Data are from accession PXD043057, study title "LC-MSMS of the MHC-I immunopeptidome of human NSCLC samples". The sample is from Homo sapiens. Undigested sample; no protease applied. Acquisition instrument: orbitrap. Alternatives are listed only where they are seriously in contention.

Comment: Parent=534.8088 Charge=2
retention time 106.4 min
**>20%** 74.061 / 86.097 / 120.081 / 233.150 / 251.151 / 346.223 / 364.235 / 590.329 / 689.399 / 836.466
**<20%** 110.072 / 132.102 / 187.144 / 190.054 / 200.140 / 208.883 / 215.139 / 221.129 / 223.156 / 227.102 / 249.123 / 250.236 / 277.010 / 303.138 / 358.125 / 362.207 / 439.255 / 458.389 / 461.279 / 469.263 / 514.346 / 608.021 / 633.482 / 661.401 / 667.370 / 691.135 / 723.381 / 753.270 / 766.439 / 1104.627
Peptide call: HLLPEVFTL
ID confidence: 0.99
Modified residues: none
Elemental formula: C52H81N11O13
Calculated mass: 1067.6015 Da
Error: +1.4 ppm
Intensity explained: 90%
Protein: Polyunsaturated fatty acid lipoxygenase ALOX15B (ALOX15B, O15296)
Protein positions: 378-386
Protein's organism: Homo sapiens
Neutral mass: 1067.603 Da
Order taken from the database: H1-L2, P4-E5
Annotated peaks:
m/z 120.08: Imm-F
m/z 689.40: b6
m/z 233.15: y2
m/z 86.10: Imm-L/I
m/z 74.06: Imm-T
m/z 251.15: b2
m/z 346.22: b3-H2O
m/z 590.33: b5
m/z 364.24: b3
m/z 836.47: b7
m/z 132.10: y1
m/z 215.14: y2-H2O
m/z 249.12: internal FT
m/z 110.07: Imm-H
m/z 223.16: a2
m/z 661.40: a6
m/z 362.21: y3-H2O
m/z 221.13: internal FT-CO
m/z 439.26: internal LPEV
m/z 461.28: y4-H2O
m/z 227.10: internal PE
m/z 469.26: b8(2+)